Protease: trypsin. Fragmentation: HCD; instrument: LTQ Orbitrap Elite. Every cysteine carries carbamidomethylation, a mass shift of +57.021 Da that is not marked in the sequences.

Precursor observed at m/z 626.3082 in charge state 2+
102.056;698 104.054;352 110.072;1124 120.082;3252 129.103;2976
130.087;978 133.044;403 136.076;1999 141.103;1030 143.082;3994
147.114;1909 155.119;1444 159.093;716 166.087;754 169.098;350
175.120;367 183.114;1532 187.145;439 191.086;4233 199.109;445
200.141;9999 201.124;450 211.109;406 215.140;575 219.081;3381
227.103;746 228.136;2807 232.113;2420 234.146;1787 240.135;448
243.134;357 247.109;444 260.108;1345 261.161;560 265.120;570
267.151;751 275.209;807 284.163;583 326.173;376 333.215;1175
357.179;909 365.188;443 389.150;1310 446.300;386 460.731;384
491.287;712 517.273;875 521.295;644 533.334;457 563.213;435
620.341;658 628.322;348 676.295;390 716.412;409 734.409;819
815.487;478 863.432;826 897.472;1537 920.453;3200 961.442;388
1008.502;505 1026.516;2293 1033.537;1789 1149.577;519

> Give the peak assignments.
y1 (147.114) | y2 (275.209) | y4 (491.287) | y7 (863.432) | y8 (920.453) | y8++ (460.731) | y9 (1033.537) | y9++ (517.273) | b2 (219.081) | y1-H2O (129.103) | y1-NH3 (130.087) | a2 (191.086) | internal LGG (228.136) | imm E (102.056) | imm M (104.054) | imm W (159.093)

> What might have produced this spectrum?
SMLGGWESEKK
Match confidence: almost certain, 99%

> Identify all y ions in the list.
y1, y2, y4, y7, y8 and y9.